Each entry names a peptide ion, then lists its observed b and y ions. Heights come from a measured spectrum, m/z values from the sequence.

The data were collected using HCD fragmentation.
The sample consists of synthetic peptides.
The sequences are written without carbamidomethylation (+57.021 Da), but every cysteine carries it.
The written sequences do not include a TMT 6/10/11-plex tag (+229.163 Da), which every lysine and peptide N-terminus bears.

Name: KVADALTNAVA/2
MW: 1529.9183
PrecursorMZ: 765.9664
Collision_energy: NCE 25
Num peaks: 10
189.1234 1 y2
472.3025 1 b5++
528.8445 4 b6++
579.3683 6 b7++
636.3898 19 b8++
671.9084 96 b9++
721.4426 100 b10++
872.5605 2 b4
1056.6818 2 b6
1157.7294 1 b7

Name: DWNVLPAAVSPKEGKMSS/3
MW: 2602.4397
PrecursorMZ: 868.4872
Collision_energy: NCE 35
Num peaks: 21
345.1971 79 b1
531.2765 19 b2
645.3194 85 b3
661.3812 60 y8++
704.8972 38 y9++
738.4017 16 y5
744.3878 92 b4
754.4313 12 y10++
789.9499 7 y11++
825.4684 10 y12++
857.4719 100 b5
867.4443 12 y6
873.9949 67 y13++
930.5369 15 y14++
1025.5618 10 b7
1096.5989 17 b8
1195.6672 7 b9
1224.7023 23 y7
1321.7550 26 y8
1408.7870 13 y9
1746.9824 6 y13

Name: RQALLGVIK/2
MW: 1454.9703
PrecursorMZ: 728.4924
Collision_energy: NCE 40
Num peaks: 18
376.2757 100 y1
386.2713 38 b1
434.7820 8 b6++
484.3161 7 b7++
489.3598 42 y2
514.3299 8 b2
585.3670 10 b3
588.4282 9 y3
645.4497 37 y4
698.4510 10 b4
758.5338 21 y5
811.5352 10 b5
868.5566 19 b6
871.6178 9 y6
942.6549 13 y7
967.6250 19 b7
1070.7135 13 y8
1080.7091 12 b8

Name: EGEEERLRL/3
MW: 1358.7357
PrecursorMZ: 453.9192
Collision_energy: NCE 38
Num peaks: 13
132.1019 1 y1
279.1977 5 y4++
288.2030 6 y2
343.7190 17 y5++
359.2128 6 b1
401.2871 6 y3
408.2403 4 y6++
416.2343 100 b2
480.2352 5 b6++
501.2724 4 y8++
536.7772 2 b7++
545.2769 23 b3
674.3195 7 b4

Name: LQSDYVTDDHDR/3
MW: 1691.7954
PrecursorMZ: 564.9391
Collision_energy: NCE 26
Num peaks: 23
175.1190 11 y1
214.1060 3 y3++
271.6195 5 y4++
290.1459 4 y2
329.1330 6 y5++
343.2543 3 b1
379.6568 38 y6++
427.2048 12 y3
429.1910 13 y7++
471.3128 9 b2
510.7227 10 y8++
542.2318 14 y4
558.3448 7 b3
657.2587 29 y5
673.3718 75 b4
702.3356 2 b10++
758.3064 100 y6
759.8491 7 b11++
836.4351 86 b5
857.3748 18 y7
935.5035 19 b6
1020.4381 5 y8
1151.5781 2 b8

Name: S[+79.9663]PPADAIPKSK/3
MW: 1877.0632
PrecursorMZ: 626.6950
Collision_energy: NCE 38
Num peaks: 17
376.2757 11 y1
397.1686 100 b1
459.3128 96 y4++
463.3078 9 y2
515.8549 8 y5++
551.3734 49 y6++
608.8869 5 y7++
644.4055 5 y8++
692.9318 26 y9++
741.4583 70 y10++
777.3381 7 b5
848.3752 4 b6
917.6184 32 y4
961.4594 2 b7
1030.7025 1 y5
1101.7396 2 y6
1384.8564 2 y9

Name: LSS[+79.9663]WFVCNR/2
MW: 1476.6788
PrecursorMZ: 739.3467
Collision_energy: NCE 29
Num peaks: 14
175.1190 46 y1
289.1619 23 y2
343.2543 77 b1
430.2863 39 b2
449.1925 67 y3
548.2609 46 y4
597.2847 7 b3
695.3293 40 y5
881.4087 100 y6
930.4324 22 b5
1029.5009 31 b6
1048.4070 6 y7
1135.4391 9 y8
1303.5743 6 b8

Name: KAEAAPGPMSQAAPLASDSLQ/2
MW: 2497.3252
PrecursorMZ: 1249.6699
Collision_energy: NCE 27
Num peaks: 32
147.0764 5 y1
260.1605 3 y2
549.2515 7 y5
587.4281 7 b1
620.2886 7 y6
658.4652 5 b2
763.9237 6 b11++
787.5078 9 b3
799.4423 22 b12++
830.4254 100 y8
834.9608 79 b13++
858.5449 18 b4
883.4872 6 b14++
901.4625 25 y9
929.5820 92 b5
940.0292 36 b15++
972.4996 8 y10
975.5478 41 b16++
1019.0638 10 b17++
1076.5773 40 b18++
1083.6562 8 b7
1100.5582 4 y11
1120.0933 23 b19++
1176.6353 42 b20++
1187.5902 6 y12
1311.7495 8 b9
1398.7815 5 b10
1415.6835 3 y14
1526.8401 8 b11
1569.7577 18 y16
1597.8772 12 b12
1668.9143 29 b13

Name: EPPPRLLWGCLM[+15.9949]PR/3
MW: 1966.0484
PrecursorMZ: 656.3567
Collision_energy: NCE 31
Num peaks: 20
175.1190 10 y1
272.1717 11 y2
359.2128 100 b1
403.7397 21 b5++
456.2656 11 b2
460.2818 3 b6++
468.2149 3 y7++
516.8238 6 b7++
553.3184 3 b3
609.8635 5 b8++
692.3218 2 y5
718.3895 16 b10++
749.3433 18 y6
774.9315 23 b11++
804.9287 77 y13++
848.4492 25 b12++
896.9756 4 b13++
935.4226 13 y7
1048.5067 4 y8
1161.5907 5 y9

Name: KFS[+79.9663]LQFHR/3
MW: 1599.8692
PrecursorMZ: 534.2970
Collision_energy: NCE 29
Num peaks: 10
175.1190 100 y1
294.2177 28 b1++
367.7519 20 b2++
451.2511 11 b3++
459.2463 14 y3
571.8224 15 b5++
587.3049 11 y4
645.3566 14 b6++
700.3889 35 y5
713.8860 26 b7++

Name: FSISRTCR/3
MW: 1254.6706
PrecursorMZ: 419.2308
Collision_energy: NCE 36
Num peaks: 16
175.1190 38 y1
218.6023 2 y3++
296.6528 3 y4++
335.1496 14 y2
340.1689 3 y5++
377.2386 42 b1
410.7476 9 b5++
436.1973 33 y3
440.2269 16 y7++
461.2714 2 b6++
464.2707 100 b2
541.2867 12 b7++
577.3547 16 b3
664.3867 4 b4
679.3304 2 y5
879.4465 2 y7

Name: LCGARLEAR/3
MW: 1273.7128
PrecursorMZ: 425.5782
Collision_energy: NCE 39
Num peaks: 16
175.1190 71 y1
246.1561 100 y2
322.6956 1 y5++
343.2543 36 b1
375.1987 30 y3
386.7249 7 y7++
394.2260 30 b5++
450.7680 5 b6++
466.7402 13 y8++
488.2827 40 y4
503.2849 27 b2
515.2892 23 b7++
560.3064 59 b3
631.3435 15 b4
715.4210 3 y6
932.4731 2 y8

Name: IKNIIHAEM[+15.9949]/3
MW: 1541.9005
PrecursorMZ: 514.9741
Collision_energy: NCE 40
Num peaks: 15
166.0532 18 y1
295.0958 2 y2
343.2543 2 b1
350.7597 4 b2++
366.1329 1 y3
407.7812 50 b3++
464.3232 99 b4++
503.1919 1 y4
520.8652 100 b5++
589.3947 10 b6++
624.9133 1 b7++
700.5121 1 b2
814.5551 6 b3
927.6392 7 b4
1040.7233 6 b5